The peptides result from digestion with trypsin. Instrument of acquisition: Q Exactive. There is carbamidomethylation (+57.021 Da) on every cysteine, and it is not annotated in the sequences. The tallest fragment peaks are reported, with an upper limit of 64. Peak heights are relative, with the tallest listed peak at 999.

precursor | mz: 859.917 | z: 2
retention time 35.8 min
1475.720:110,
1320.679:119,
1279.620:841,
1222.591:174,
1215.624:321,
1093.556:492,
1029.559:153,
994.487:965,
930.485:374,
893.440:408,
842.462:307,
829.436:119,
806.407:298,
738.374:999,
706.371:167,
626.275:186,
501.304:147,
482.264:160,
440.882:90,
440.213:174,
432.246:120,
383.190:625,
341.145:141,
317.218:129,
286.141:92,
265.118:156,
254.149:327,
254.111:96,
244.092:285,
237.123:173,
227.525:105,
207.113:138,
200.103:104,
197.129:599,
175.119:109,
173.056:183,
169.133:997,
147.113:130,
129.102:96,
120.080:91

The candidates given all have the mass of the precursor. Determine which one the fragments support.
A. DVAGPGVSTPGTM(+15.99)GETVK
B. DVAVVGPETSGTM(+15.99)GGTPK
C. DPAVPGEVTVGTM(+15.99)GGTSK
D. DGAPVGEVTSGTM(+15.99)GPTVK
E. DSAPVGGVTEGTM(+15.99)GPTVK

(D)

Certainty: confident
Fragment ions: y1-H2O+ (129.102) | y1+ (147.113) | internal PV-CO (169.133) | b2+ (173.056) | internal PV (197.129) | b3+ (244.092) | internal PVG (254.149) | internal VGE (286.141) | b4+ (341.145) | internal PVGE (383.190) | b5+ (440.213) | internal PVGEV (482.264) | y5+ (501.304) | b7+ (626.275) | y15-CH4SO++ (706.371) | y15++ (738.374) | y8+ (806.407) | y9-CH4SO+ (829.436) | y9+ (893.440) | y10-CH4SO+ (930.485) | y10+ (994.487) | y11-CH4SO+ (1029.559) | y11+ (1093.556) | y13-CH4SO+ (1215.624) | y12+ (1222.591) | y13+ (1279.620)